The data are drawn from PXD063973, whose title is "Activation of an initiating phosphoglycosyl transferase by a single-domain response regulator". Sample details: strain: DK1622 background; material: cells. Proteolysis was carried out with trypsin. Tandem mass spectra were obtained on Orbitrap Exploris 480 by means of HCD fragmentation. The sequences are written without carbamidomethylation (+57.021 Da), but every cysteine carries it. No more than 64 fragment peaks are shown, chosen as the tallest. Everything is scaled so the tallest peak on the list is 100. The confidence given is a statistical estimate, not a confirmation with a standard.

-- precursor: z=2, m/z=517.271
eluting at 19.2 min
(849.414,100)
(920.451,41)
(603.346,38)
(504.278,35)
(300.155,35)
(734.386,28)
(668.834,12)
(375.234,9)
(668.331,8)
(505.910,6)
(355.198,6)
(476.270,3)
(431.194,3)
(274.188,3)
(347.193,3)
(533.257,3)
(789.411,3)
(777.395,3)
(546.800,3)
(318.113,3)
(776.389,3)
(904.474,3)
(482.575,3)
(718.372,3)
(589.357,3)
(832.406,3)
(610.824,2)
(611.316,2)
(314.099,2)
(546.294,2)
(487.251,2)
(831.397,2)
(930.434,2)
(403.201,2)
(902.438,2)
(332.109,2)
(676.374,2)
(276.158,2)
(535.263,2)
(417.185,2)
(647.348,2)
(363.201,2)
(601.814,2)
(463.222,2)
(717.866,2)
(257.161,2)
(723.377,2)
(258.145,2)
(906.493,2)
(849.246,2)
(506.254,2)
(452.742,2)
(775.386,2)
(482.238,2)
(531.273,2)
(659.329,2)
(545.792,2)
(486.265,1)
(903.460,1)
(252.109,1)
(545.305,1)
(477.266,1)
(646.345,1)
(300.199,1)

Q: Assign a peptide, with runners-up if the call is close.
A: LADMVETVR (high)

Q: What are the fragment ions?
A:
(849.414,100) y7
(920.451,41) y8
(603.346,38) y5
(504.278,35) y4
(300.155,35) b3
(734.386,28) y6
(668.834,12) ?
(375.234,9) y3
(668.331,8) ?
(505.910,6) ?
(355.198,6) ?
(476.270,3) ?
(431.194,3) b4
(274.188,3) y2
(347.193,3) ?
(533.257,3) ?
(789.411,3) ?
(777.395,3) ?
(546.800,3) ?
(318.113,3) internal ADM
(776.389,3) ?
(904.474,3) ?
(482.575,3) ?
(718.372,3) ?
(589.357,3) ?
(832.406,3) ?
(610.824,2) ?
(611.316,2) ?
(314.099,2) ?
(546.294,2) ?
(487.251,2) y4-NH3
(831.397,2) y7-H2O
(930.434,2) ?
(403.201,2) a4
(902.438,2) y8-H2O
(332.109,2) ?
(676.374,2) ?
(276.158,2) ?
(535.263,2) ?
(417.185,2) ?
(647.348,2) ?
(363.201,2) ?
(601.814,2) ?
(463.222,2) ?
(717.866,2) ?
(257.161,2) y2-NH3
(723.377,2) ?
(258.145,2) ?
(906.493,2) ?
(849.246,2) ?
(506.254,2) ?
(452.742,2) ?
(775.386,2) ?
(482.238,2) ?
(531.273,2) ?
(659.329,2) ?
(545.792,2) ?
(486.265,1) y4-H2O
(903.460,1) ?
(252.109,1) ?
(545.305,1) ?
(477.266,1) ?
(646.345,1) ?
(300.199,1) ?
Looks chimeric with: NVDESVKELADAEK, charge 3, m/z 516.26; its peaks: y3 347.19, y5 533.26, y6 646.35, y7 775.39